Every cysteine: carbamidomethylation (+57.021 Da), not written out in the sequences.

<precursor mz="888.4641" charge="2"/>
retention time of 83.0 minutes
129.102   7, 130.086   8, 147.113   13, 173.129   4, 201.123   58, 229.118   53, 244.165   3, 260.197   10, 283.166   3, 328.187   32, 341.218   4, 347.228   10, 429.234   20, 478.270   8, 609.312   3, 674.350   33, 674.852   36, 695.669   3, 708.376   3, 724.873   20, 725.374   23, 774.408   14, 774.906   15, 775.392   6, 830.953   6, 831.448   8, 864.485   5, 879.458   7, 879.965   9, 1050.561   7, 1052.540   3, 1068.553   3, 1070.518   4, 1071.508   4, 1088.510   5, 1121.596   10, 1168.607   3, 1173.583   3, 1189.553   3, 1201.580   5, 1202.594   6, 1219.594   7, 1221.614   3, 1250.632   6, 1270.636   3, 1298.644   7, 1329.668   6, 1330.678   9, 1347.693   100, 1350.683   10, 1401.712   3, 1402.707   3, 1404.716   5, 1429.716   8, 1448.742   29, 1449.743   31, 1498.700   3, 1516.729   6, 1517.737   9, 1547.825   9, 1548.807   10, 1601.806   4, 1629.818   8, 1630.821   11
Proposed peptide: DIVTPEAWRVMMSLK (prob. 0.99)
PTMs: none | Formula: C79H130N20O22S2 | Monoisotopic mass: 1774.9110 Da | Precursor error: +1.5 ppm | Backbone bonds with an ion: 14 of 14 | Source protein: AT-rich interactive domain-containing protein 1B (ARID1B, Q8NFD5) | Organism: Homo sapiens | Precursor neutral mass: 1774.914 Da | Stretches of unproven order: none
Assigned peaks:
129.102   7 = y1-H2O, 130.086   8 = y1-NH3, 147.113   13 = y1, 173.129   4 = ?, 201.123   58 = a2, 229.118   53 = b2, 244.165   3 = ?, 260.197   10 = y2, 283.166   3 = ?, 328.187   32 = b3, 341.218   4 = ?, 347.228   10 = y3, 429.234   20 = b4, 478.270   8 = y4, 609.312   3 = y5, 674.350   33 = y11(2+), 674.852   36 = y11(2+) M+1, 695.669   3 = ?, 708.376   3 = y6, 724.873   20 = y12(2+), 725.374   23 = y12(2+) M+1, 774.408   14 = y13(2+), 774.906   15 = y13(2+) M+1, 775.392   6 = ?, 830.953   6 = y14(2+), 831.448   8 = y14(2+) M+1, 864.485   5 = y7, 879.458   7 = precursor-H2O(2+), 879.965   9 = precursor-H2O(2+) M+1, 1050.561   7 = y8, 1052.540   3 = ?, 1068.553   3 = b9, 1070.518   4 = ?, 1071.508   4 = ?, 1088.510   5 = ?, 1121.596   10 = y9, 1168.607   3 = ?, 1173.583   3 = ?, 1189.553   3 = ?, 1201.580   5 = ?, 1202.594   6 = ?, 1219.594   7 = ?, 1221.614   3 = ?, 1250.632   6 = y10, 1270.636   3 = ?, 1298.644   7 = ?, 1329.668   6 = ?, 1330.678   9 = ?, 1347.693   100 = y11, 1350.683   10 = ?, 1401.712   3 = ?, 1402.707   3 = ?, 1404.716   5 = ?, 1429.716   8 = ?, 1448.742   29 = y12, 1449.743   31 = y12 M+1, 1498.700   3 = ?, 1516.729   6 = b13, 1517.737   9 = b13 M+1, 1547.825   9 = ?, 1548.807   10 = ?, 1601.806   4 = ?, 1629.818   8 = b14, 1630.821   11 = b14 M+1

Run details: The sample was taken from Homo sapiens. The sample: strain: U2OS; treatment: hydroxyurea; time: 24 h; extract: His10-SUMO-2 conjugate purification (denaturing). Peptides were produced with trypsin as the protease. Ion dissociation was performed by HCD.